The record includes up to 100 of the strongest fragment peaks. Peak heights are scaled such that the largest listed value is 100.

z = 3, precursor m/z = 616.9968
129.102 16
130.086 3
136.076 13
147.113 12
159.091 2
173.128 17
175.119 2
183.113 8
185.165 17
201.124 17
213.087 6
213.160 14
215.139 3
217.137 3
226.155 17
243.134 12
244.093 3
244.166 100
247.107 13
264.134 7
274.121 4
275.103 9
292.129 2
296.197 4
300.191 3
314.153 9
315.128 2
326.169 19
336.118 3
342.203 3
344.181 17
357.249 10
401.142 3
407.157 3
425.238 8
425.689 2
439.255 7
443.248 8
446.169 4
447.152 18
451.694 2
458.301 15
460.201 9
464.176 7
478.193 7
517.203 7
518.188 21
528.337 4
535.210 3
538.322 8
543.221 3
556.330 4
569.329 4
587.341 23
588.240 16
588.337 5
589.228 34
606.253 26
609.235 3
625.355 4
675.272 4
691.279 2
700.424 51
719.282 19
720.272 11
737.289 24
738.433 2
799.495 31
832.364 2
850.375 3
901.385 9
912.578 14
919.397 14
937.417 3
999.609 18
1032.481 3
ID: QYGDAAMLSLVLETLPK
ID confidence: 0.99
Competing matches: none in contention
PTMs: none | Molecular formula: C83H137N19O26S | Intensity explained: 85% | Bonds covered: 14 of 16 | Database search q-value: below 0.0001 | From protein: Band 7 domain-containing protein (DPMN_008457, A0A9D4RZP2) | Residues: 350-366 | Protein's organism: Dreissena polymorpha | Neutral mass: 1847.969 Da | Order taken from the database: Q1-Y2, G3-D4
Fragment assignments: 129.102 = y1-H2O, 130.086 = y1-NH3, 136.076 = Imm-Y, 147.113 = y1, 173.128 = int. LS-CO, 183.113 = int. LS-H2O, 185.165 = int. LV-CO, 201.124 = int. LS, 213.160 = int. LV, 215.139 = int. TL, 226.155 = y2-H2O, 243.134 = int. LE, 244.093 = int. GDA, 244.166 = y2, 264.134 = a2, 274.121 = b2-H2O, 275.103 = b2-NH3, 292.129 = b2, 300.191 = int. SLV, 315.128 = int. GDAA, 326.169 = int. LET-H2O, 336.118 = int. YGD, 342.203 = y6-NH3^2, 344.181 = int. LET, 357.249 = y3, 407.157 = int. YGDA, 443.248 = int. VLET, 446.169 = b4-H2O, 447.152 = b4-NH3, 458.301 = y4, 464.176 = b4, 517.203 = b5-H2O, 518.188 = b5-NH3, 535.210 = b5, 569.329 = y5-H2O, 587.341 = y5, 588.240 = b6-H2O, 589.228 = b6-NH3, 606.253 = b6, 700.424 = y6, 719.282 = b7-H2O, 720.272 = b7-NH3, 737.289 = b7, 799.495 = y7, 832.364 = b8-H2O, 850.375 = b8, 912.578 = y8, 919.397 = b9-H2O, 937.417 = b9, 999.609 = y9, 1032.481 = b10-H2O

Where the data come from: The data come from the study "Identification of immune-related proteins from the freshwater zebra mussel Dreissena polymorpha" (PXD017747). In terms of species, the sample is from Dreissena polymorpha. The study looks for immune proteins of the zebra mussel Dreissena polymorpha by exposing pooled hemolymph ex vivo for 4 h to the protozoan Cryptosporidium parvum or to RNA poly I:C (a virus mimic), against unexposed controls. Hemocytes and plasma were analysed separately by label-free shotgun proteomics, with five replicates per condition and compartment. Protein digestion was performed with trypsin. Which instrument? Q Exactive HF.